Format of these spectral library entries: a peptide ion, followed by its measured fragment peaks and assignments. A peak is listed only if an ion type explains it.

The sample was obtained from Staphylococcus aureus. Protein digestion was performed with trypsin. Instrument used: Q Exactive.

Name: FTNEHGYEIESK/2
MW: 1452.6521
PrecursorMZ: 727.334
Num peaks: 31
120.081 265 immonium F
129.102 279 y(1)-18
130.086 106 y(1)-17
147.112 172 y(1)
216.134 109 y(2)-18
221.128 205 a(2)
231.112 102 b(2)-18
234.144 999 y(2)
249.123 104 b(2)
345.176 246 y(3)-18
363.186 284 y(3)
476.271 167 y(4)
487.193 108 internal EHGY
492.208 133 b(4)
601.272 230 a(5)
605.312 115 y(5)
629.266 264 b(5)
686.291 105 b(6)
768.372 115 y(6)
825.397 834 y(7)
849.352 177 b(7)
960.386 90 b(8)-18
962.455 730 y(8)
978.393 706 b(8)
1063.486 116 a(9)
1073.466 133 b(9)-18
1091.480 467 b(9)
1202.504 139 b(10)-18
1205.538 792 y(10)
1220.518 496 b(10)
1306.587 350 y(11)
Confidence: 99%